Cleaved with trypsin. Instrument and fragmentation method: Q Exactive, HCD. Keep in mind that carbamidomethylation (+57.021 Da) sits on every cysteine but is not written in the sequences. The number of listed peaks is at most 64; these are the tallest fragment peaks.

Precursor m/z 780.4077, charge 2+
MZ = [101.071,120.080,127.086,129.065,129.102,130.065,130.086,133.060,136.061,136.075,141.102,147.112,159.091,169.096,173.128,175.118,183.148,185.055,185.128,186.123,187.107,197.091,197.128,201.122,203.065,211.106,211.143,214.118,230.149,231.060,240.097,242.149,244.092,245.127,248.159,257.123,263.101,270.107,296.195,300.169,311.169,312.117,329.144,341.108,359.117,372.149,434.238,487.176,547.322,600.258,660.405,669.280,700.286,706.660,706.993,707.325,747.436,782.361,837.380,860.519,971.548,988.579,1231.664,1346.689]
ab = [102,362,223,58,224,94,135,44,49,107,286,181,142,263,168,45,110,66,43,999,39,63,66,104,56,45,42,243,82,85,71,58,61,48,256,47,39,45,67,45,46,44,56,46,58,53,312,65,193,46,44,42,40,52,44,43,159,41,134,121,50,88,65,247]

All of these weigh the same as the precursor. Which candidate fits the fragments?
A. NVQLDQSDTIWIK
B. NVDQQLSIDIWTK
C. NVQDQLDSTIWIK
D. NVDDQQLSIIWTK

The answer is D.

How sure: 99%
Identified fragments:
- y1, 147.112
- y2, 248.159
- y3, 434.238
- y4, 547.322
- y5, 660.405
- y6, 747.436
- y7, 860.519
- y8, 988.579
- y10, 1231.664
- y11, 1346.689
- b2, 214.118
- b3, 329.144
- b6, 700.286
- y1-H2O, 129.102
- y1-NH3, 130.086
- y2-H2O, 230.149
- y8-NH3, 971.548
- b2-NH3, 197.091
- b3-NH3, 312.117
- a2, 186.123
- internal LS-CO, 173.128
- internal LS, 201.122
- internal DD-CO, 203.065
- internal DD, 231.060
- internal QL, 242.149
- internal DQ, 244.092
- internal QQ, 257.123
- internal IW, 300.169
- internal DDQ, 359.117
- internal DQQ, 372.149
- internal DDQQ, 487.176
- Imm-Q, 101.071
- Imm-W, 159.091